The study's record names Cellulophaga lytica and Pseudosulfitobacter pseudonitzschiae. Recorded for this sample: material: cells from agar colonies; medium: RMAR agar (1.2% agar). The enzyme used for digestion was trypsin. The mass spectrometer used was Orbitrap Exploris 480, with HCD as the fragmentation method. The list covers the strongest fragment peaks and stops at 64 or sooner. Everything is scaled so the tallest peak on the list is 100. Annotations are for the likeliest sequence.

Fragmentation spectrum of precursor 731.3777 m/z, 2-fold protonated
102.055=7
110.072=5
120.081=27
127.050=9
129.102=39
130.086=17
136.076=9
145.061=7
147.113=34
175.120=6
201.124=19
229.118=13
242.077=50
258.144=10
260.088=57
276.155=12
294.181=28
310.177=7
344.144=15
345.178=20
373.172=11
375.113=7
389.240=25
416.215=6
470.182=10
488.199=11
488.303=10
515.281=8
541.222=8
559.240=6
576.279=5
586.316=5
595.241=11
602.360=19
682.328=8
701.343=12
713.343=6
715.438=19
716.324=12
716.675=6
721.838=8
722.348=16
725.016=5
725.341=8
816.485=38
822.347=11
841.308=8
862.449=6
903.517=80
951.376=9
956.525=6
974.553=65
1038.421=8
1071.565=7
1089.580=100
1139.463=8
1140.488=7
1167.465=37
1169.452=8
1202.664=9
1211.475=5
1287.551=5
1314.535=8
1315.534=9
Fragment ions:
147.113 → y1
276.155 → y2
389.240 → y3
488.303 → y4
715.438 → y6
816.485 → y7
903.517 → y8
974.553 → y9
1089.580 → y10
1202.664 → y11
145.061 → b2
260.088 → b3
373.172 → b4
488.199 → b5
559.240 → b6
129.102 → y1-H2O
130.086 → y1-NH3
258.144 → y2-H2O
1071.565 → y10-H2O
127.050 → b2-H2O
242.077 → b3-H2O
541.222 → b6-H2O
345.178 → a4
201.124 → int DL-CO
229.118 → int DL
344.144 → int DLD
416.215 → int STLN
102.055 → immonium E
Peptide candidates: {"GSDLDASTLNVIEK": 0.99}
Modifications: none
Elemental formula: C61H104N16O25
Calculated monoisotopic mass: 1460.7359 Da
Mass error: +3.4 ppm
Backbone bonds with an ion: 11 of 13
Species: Cellulophaga lytica
Observed mass: 1460.741 Da
Cleavage: one end was not made by the enzyme
Residues whose order the peaks leave open: G1-S2, L9-N10